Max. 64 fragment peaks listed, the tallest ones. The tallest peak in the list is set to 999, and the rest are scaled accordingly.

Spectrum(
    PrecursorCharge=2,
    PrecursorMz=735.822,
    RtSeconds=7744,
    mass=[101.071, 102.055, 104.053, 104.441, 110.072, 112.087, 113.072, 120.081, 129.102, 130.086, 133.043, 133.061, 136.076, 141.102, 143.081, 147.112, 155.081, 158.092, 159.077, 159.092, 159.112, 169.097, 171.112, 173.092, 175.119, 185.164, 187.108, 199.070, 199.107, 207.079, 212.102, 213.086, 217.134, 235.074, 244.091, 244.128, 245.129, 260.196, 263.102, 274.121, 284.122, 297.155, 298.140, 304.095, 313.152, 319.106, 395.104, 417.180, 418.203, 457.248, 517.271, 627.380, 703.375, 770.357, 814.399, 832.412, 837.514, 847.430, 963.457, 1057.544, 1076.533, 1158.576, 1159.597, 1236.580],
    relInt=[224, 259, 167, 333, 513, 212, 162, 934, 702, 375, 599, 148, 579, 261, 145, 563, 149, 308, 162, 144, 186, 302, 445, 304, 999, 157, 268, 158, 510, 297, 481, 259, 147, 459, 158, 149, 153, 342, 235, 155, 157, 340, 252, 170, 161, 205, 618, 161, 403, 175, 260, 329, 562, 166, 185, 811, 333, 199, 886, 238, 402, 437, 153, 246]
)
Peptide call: M[+15.9949]SC[+57.0215]LMESVVGGER
ID confidence: 0.99
Modifications: oxidation on M1 and carbamidomethylation on C3
Calculated monoisotopic mass: 1469.6313 Da
Share of listed intensity explained: 37%
Backbone bonds with an ion: 8 of 12
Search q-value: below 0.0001
Protein: Anthranilate synthase component 1 (trpE, A0ABR4RLE2)
Residues: 47-59
Observed mass: 1469.629 Da
Order taken from the database: M1-S2, S7-V8, G10-E12
Peak identities:
102.055 → imm E
104.053 → imm M
112.087 → imm R-NH3
133.043 → imm C(cam)
158.092 → y1-NH3
175.119 → y1
207.079 → a2
235.074 → b2
244.091 → GGE internal
395.104 → b3
418.203 → y4
517.271 → y5
703.375 → y7
814.399 → y8-H2O
832.412 → y8
963.457 → y9
1076.533 → y10
1236.580 → y11

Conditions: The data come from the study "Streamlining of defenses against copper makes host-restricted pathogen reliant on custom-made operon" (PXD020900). In terms of species, the sample is from Bordetella bronchiseptica. Sample details: material: cells; medium: Stainer-Scholte medium. The digesting enzyme was trypsin. Instrument | Q Exactive.